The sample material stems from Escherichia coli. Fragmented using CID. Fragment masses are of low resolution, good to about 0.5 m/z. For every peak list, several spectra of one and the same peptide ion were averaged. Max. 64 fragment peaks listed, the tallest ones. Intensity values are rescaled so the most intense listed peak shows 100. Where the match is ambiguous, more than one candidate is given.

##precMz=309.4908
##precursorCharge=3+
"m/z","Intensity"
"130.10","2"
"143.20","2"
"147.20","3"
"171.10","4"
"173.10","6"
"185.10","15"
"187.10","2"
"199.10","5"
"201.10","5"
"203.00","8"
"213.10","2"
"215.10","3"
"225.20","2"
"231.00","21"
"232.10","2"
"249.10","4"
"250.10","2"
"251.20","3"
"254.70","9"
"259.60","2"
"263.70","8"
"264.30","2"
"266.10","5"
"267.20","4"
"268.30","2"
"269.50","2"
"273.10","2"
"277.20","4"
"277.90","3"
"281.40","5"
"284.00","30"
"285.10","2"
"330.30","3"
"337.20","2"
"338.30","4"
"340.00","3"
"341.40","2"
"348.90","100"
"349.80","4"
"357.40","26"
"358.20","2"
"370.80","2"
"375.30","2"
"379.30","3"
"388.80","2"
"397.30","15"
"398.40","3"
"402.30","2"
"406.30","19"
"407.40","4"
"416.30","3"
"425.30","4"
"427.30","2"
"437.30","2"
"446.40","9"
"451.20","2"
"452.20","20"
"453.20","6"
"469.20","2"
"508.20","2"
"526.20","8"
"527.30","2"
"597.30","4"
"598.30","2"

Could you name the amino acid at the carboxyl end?
Lysine (K)

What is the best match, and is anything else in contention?
1. DDVAELHK | near certain

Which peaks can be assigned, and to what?
284.00: y2 +HK, 397.30: y3 +L, 526.20: y4 +E, 263.70: y4^2+, 597.30: y5 +A, 348.90: y6^2+ +V, 406.30: y7^2+ +D, 231.00: b2 +DD, 254.70: y4-H2O^2+, 203.00: a2, 398.40: y3 M+1, 527.30: y4 M+1, 598.30: y5 M+1

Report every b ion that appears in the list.
b2.

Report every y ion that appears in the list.
y2, y3, y4, y5, y6 and y7.